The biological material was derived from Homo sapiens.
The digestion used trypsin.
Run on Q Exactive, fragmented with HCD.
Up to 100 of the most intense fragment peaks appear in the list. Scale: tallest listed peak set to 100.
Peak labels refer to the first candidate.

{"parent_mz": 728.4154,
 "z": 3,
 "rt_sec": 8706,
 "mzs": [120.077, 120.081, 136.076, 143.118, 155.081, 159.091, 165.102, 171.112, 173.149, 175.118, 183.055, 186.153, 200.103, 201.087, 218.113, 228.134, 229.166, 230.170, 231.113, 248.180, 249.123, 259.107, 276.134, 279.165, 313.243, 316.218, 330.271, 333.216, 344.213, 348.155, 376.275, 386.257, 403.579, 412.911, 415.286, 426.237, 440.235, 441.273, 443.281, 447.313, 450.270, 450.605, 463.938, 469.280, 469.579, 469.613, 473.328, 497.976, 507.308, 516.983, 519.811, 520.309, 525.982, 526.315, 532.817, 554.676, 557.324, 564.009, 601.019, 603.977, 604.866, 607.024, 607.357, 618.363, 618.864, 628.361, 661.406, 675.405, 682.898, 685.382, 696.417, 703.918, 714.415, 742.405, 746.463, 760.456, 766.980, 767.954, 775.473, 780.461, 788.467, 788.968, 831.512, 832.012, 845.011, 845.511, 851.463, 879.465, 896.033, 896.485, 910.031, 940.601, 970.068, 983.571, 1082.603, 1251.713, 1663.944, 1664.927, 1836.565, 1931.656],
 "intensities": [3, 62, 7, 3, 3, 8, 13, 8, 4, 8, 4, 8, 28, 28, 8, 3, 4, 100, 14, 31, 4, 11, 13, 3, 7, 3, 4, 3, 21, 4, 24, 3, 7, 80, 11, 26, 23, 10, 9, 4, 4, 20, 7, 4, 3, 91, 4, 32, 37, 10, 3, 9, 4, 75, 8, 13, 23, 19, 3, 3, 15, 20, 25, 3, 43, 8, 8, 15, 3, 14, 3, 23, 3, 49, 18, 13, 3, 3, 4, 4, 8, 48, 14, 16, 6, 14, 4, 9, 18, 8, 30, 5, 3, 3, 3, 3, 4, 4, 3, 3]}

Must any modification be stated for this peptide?
Yes; a TMT 6/10/11-plex tag on the N-terminus and a TMT 6/10/11-plex tag on K8.

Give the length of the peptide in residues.
17 residues in total.

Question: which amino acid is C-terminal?
A (alanine).

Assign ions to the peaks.
| m/z | ion |
|---|---|
| 230.170 | intact tag |
| 120.081 | Imm-F |
| 742.405 | b6 |
| 788.968 | b12²⁺ |
| 618.864 | b8²⁺ |
| 910.031 | b14²⁺ |
| 200.103 | y2-H2O |
| 201.087 | y2-NH3 |
| 440.235 | b7²⁺ |
| 703.918 | b10²⁺ |
| 557.324 | b3 |
| 344.213 | b1 |
| 675.405 | b9²⁺ |
| 845.511 | b13²⁺ |
| 685.382 | b5 |
| 760.456 | b11²⁺ |
| 415.286 | a2 |
| 879.465 | b7 |
| 443.281 | b2 |
| 628.361 | b4 |
| 218.113 | y2 |
| 780.461 | b12-NH3²⁺ |
| 348.155 | y3-NH3 |
| 851.463 | a7 |
| 983.571 | b15²⁺ |
| 228.134 | int(GLG) |
| 316.218 | a1 |

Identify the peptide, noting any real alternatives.
(+229.16)-NVNAGGHK(+229.16)LGLGLEFQA [99%]

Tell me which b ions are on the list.
b1, b2, b3, b4, b5, b6, b7, b8, b9, b10, b11, b12, b13, b14 and b15.